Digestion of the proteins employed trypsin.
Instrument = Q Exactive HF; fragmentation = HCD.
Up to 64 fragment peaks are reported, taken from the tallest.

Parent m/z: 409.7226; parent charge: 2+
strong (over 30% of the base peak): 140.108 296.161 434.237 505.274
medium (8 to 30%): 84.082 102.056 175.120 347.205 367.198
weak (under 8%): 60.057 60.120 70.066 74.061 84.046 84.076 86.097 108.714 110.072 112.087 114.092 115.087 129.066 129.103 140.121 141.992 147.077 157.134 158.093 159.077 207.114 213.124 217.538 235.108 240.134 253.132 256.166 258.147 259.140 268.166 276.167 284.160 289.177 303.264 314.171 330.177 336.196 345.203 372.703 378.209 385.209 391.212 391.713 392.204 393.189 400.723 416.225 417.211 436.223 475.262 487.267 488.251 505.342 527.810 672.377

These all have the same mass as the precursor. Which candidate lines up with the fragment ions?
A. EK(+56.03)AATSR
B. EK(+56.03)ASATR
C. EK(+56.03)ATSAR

B

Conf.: fairly high, 90%
Fragment matches: 505.274 is y5 | 434.237 is y4 | 296.161 is b2-H2O | 175.120 is y1 | 347.205 is y3 | 367.198 is b3-H2O | 102.056 is a1 | 276.167 is y2 | 345.203 is y6++ | 314.171 is b2 | 487.267 is y5-H2O | 158.093 is y1-NH3 | 259.140 is y2-NH3 | 256.166 is int K(+56.03)A | 112.087 is immonium R-NH3 | 84.046 is immonium E-H2O | 488.251 is y5-NH3 | 330.177 is y3-NH3 | 416.225 is y4-H2O | 159.077 is int AS | 336.196 is y6-H2O++ | 74.061 is immonium T | 417.211 is y4-NH3 | 385.209 is b3